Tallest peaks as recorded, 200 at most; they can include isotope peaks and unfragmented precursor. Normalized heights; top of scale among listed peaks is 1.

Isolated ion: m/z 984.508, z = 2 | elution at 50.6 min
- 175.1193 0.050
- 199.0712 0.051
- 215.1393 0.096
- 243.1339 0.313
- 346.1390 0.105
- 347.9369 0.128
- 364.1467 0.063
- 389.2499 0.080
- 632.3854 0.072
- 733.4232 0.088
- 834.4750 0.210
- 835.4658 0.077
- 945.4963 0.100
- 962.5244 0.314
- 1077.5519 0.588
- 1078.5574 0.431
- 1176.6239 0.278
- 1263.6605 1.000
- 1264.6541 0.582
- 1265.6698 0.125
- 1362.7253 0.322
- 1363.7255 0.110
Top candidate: LEFSEVSVDQTTGSVTLR - 99%
Modified residues: none | Formula: C84H138N22O32 | Monoisotopic mass: 1966.9848 Da | Matched intensity: 89% | Bonds covered: 11 of 17 | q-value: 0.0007 | Precursor neutral mass: 1967.001 Da | Order taken from the database: L1-E2, F3-E5, G13-V15, T16-L17
Interpreted peaks: 1263.6605 [y12] | 1077.5519 [y10] | 1264.6541 [y12 iso1] | 1078.5574 [y10 iso1] | 1362.7253 [y13] | 962.5244 [y9] | 243.1339 [b2] | 1176.6239 [y11] | 834.4750 [y8] | 1363.7255 [y13 iso1] | 945.4963 [y9-NH3] | 215.1393 [a2] | 733.4232 [y7] | 389.2499 [y3] | 632.3854 [y6] | 175.1193 [y1]

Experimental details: The digestion used trypsin. The peptides were measured on Q Exactive.